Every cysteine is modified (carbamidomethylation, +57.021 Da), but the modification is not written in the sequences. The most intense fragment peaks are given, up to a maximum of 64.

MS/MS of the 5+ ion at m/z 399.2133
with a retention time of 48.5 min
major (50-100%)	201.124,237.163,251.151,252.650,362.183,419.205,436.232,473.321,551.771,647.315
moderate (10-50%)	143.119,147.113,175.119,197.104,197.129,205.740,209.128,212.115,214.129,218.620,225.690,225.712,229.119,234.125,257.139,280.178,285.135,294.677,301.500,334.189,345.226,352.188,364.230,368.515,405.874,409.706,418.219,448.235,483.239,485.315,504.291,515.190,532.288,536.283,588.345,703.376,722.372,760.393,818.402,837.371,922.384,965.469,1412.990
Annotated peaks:
y1 147.11
y4 473.32
y4++ 237.16
y5 588.35
y5++ 294.68
y6 703.38
y6++ 352.19
y7 818.40
y7++ 409.71
y8 965.47
y8++ 483.24
y9++ 551.77
y10+++ 405.87
y12++ 722.37
b4 436.23
b4++ 218.62
b3-NH3 362.18
b4-H2O 418.22
b4-NH3 419.21
b5-NH3 532.29
b6-NH3 647.32
b7-NH3 760.39
internal-ID-CO 201.12
internal-GR 214.13
internal-ID 229.12
internal-IH 251.15
internal-HF-CO 257.14
internal-HF 285.14
internal-HFDD 515.19
Call: QIHGIDLLHFDDDGRIK [very high, 99%]
PTMs: none
Precursor mass error: +3.8 ppm
Intensity explained: 66%
Bonds covered: 10 of 16

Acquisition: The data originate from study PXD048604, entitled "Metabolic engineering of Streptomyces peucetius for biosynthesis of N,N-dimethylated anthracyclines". Derived from Streptomyces peucetius subsp. caesius. For digestion, trypsin was used. Fragmentation: HCD; instrument: Q Exactive HF.